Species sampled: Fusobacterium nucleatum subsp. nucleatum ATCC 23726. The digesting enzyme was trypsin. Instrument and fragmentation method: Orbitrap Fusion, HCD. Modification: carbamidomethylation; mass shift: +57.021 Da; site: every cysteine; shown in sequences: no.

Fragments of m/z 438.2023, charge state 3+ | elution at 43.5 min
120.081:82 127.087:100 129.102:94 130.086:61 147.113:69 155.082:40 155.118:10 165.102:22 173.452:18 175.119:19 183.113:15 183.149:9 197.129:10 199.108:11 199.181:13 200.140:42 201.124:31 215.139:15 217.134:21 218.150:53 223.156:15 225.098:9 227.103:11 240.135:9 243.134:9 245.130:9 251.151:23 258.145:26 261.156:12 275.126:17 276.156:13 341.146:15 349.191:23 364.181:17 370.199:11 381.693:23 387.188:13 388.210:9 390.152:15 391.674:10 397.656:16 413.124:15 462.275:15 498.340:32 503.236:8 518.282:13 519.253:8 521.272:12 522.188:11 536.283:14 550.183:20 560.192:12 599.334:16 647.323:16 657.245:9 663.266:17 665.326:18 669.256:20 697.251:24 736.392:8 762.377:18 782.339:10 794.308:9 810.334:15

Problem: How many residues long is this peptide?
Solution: The peptide has 11 residues.

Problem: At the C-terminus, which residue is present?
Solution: That is lysine (K).

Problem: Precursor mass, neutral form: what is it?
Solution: Multiplying (m/z − 1.00728) by 3 gives a neutral mass of 1311.585 Da.

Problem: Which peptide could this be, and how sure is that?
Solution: GPFCDHHLMAK (near certain, 99%)

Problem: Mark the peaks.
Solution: 127.087 is a2, 129.102 is y1-H2O, 120.081 is imm F, 147.113 is y1, 130.086 is y1-NH3, 218.150 is y2, 200.140 is y2-H2O, 155.082 is b2, 201.124 is y2-NH3, 349.191 is y3, 550.183 is internal CDHH, 599.334 is y5, 413.124 is internal CDH, 390.152 is internal DHH, 462.275 is y4, 560.192 is internal FCDH, 657.245 is internal PFCDH, 794.308 is internal PFCDHH, 388.210 is internal HHL, 736.392 is y6, 519.253 is internal HHLM, 503.236 is internal DHHL

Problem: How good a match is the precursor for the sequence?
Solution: The expected m/z is 438.2024, making the error -0.1 ppm.

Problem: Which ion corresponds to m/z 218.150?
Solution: m/z 218.150: y2, the last 2 residues (AK), charge 1+.

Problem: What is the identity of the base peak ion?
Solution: The peak at m/z 127.087 is a2: the first 2 residues (GP), charge 1+, minus CO.